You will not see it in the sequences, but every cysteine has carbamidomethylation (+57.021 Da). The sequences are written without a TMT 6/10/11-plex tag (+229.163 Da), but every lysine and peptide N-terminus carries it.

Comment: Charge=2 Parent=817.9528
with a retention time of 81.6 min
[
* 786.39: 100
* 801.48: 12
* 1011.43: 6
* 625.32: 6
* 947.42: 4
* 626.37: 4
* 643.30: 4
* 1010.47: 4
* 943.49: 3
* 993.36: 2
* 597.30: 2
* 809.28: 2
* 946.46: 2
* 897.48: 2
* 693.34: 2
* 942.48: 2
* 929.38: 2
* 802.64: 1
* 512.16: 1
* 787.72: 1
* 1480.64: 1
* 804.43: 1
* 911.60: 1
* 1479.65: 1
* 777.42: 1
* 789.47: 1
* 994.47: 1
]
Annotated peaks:
* 693.34 = y4+
* 1010.47 = y7+
* 625.32 = b5+
* 942.48 = b8+
* 993.36 = y7-NH3+
* 777.42 = b7-H2O+
* 597.30 = a5+
* 994.47 = y7-NH3+ 13C
Ranked matches:
#1 GPAGIP[Oxidation]GFP[Oxidation]GM[Oxidation]K: 40%
Measured neutral mass: 1633.891 Da

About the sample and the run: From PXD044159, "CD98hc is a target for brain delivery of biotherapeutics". Sample: Homo sapiens. enzyme=trypsin. Tandem mass spectra were obtained on Orbitrap Fusion by means of CID fragmentation. Fragments were measured at unit resolution, so match them within 0.5 m/z.